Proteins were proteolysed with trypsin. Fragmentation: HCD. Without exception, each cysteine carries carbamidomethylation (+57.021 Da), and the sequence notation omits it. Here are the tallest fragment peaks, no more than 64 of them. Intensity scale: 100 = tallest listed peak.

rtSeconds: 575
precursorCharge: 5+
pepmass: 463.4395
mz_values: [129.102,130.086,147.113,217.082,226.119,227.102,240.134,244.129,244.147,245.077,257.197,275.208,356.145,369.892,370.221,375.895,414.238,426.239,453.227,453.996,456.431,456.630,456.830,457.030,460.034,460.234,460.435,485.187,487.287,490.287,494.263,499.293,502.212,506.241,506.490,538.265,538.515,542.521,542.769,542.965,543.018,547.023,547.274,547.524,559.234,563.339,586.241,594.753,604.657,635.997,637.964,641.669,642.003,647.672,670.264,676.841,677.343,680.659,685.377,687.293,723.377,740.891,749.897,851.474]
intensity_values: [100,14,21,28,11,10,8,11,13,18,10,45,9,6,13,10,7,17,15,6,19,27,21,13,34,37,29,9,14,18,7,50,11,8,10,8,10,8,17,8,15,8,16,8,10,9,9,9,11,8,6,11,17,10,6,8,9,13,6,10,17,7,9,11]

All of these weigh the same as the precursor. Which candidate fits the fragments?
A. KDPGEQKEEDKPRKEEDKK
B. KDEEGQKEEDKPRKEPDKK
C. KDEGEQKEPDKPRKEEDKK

B

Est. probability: 99%
Peak assignments:
mz,ion
129.102,y1-H2O
130.086,y1-NH3
147.113,y1
217.082,internal DE-CO
226.119,b2-H2O
227.102,b2-NH3
244.129,b2
244.147,y4²⁺
245.077,internal DE
257.197,y2-H2O
275.208,y2
356.145,b3-NH3
375.895,y9³⁺
414.238,y10³⁺
460.034,parent-NH3⁵⁺
460.234,parent-NH3⁵⁺ M+1
460.435,parent-NH3⁵⁺ M+2
485.187,b4-NH3
487.287,y4
490.287,y8-H2O²⁺
499.293,y8²⁺
502.212,b4
542.965,y13³⁺
559.234,b5
563.339,y9²⁺
586.241,b10-NH3²⁺
594.753,b10²⁺
604.657,y15³⁺
647.672,y16³⁺
670.264,b6-NH3
685.377,y11²⁺
687.293,b6
723.377,internal PRKEPD
740.891,y12-H2O²⁺
749.897,y12²⁺